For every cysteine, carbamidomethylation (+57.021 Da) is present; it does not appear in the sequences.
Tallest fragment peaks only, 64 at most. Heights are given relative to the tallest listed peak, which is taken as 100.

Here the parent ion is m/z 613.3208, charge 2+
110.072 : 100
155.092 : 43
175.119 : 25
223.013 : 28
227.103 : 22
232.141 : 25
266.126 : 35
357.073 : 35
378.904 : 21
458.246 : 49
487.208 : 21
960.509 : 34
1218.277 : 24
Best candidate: HQLFLEPEGR (0.90)
PTMs: none
Formula: C55H84N16O16
Intensity explained: 52%
Taxon: Streptococcus pneumoniae
Residues the ladder does not order: H1-Q2, L3-E8
Ion assignments:
y1: 175.119
y2: 232.141
y8: 960.509
b2: 266.126
int EP: 227.103
imm. H: 110.072

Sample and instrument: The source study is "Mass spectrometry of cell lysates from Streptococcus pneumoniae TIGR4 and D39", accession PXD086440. Species listed for the study: Streptococcus pneumoniae TIGR4 and Streptococcus pneumoniae D39. Experimental condition: strain: TIGR4; genotype: wild type; material: cell lysate; extract: size-exclusion fractions 4-5, >10 kDa, SDS-PAGE band. The proteins had been digested by trypsin. The experiment used Q Exactive HF as its mass spectrometer.